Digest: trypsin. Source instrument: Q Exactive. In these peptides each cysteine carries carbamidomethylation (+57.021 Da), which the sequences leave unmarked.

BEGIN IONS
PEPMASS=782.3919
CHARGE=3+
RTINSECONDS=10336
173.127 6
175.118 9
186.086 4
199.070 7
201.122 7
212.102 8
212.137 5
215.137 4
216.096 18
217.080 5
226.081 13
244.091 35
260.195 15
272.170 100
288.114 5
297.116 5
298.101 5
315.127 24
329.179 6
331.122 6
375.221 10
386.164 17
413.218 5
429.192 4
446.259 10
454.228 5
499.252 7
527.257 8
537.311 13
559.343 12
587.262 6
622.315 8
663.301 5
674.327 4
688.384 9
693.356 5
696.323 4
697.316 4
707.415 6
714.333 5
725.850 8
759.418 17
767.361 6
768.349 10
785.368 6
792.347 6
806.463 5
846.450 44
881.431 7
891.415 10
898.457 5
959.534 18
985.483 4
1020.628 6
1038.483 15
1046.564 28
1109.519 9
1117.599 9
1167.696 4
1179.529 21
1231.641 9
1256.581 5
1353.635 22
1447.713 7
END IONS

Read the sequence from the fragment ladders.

Converting the precursor at m/z 782.3919 (3+) to neutral mass gives 2344.154 Da.

y ions in order from the C-terminus, measured from water plus a proton (19.018):
y2 260.195: +241.177 = a gap consistent with K + L/I
y3 375.221: +115.026 = D
y4 446.259: +71.038 = A
y5 559.343: +113.084 = L/I
y6 688.384: +129.041 = E
y7 759.418: +71.034 = A
y8 846.450: +87.032 = S
y9 959.534: +113.084 = L/I
y10 1046.564: +87.030 = S
y11 1117.599: +71.035 = A
y12 1231.641: +114.042 = N
y14 1447.713: +216.072 = a gap consistent with D + T, or E + S
Interval from the last y ion to the full peptide (MH+): 897.45 = unidentified residues

The b ladder begins at 1.007 (a proton) and is read from the N-terminus:
b2 244.091: +243.084 = a gap consistent with D + Q, or E + N, or G + W
b3 315.127: +71.036 = A
b4 386.164: +71.037 = A
b5 499.252: +113.088 = L/I
b7 714.333: +215.081 = a gap consistent with N + T, or Q + S
b8 785.368: +71.035 = A
b9 898.457: +113.089 = L/I
b10 985.483: +87.026 = S

The complement of y 1231.641 lies 129.04 from b 985.483: E

Reading, N- to C-terminus: (243.084 Da)AAL(215.081 Da)ALSENASLSAELAD(241.177 Da) (unresolved stretches are given as masses). I and L are not distinguished.

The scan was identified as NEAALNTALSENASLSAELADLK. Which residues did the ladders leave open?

Gap 243.084 -> NE (243.086)
Gap 215.081 -> NT (215.091)
Gap 241.177 -> LK (241.179)
Peptide mass: 2344.176 Da (calculated).

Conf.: 90%
Peak identities: y2 at 260.195, y3 at 375.221, y4 at 446.259, y5 at 559.343, y6 at 688.384, y7 at 759.418, y8 at 846.450, y9 at 959.534, y10 at 1046.564, y11 at 1117.599, y12 at 1231.641, y14 at 1447.713, b2 at 244.091, b3 at 315.127, b4 at 386.164, b5 at 499.252, b7 at 714.333, b8 at 785.368, b9 at 898.457, b10 at 985.483, b2-H2O at 226.081, b3-H2O at 297.116, b3-NH3 at 298.101, b7-H2O at 696.323, b7-NH3 at 697.316, b8-H2O at 767.361, b8-NH3 at 768.349, b9-NH3 at 881.431, a2 at 216.096, int(LS-CO) at 173.127, int(NA) at 186.086, int(SE-H2O) at 199.070, int(LS) at 201.122, int(SE) at 217.080, int(SAE) at 288.114, int(LNT) at 329.179, int(SEN) at 331.122, int(ELAD) at 429.192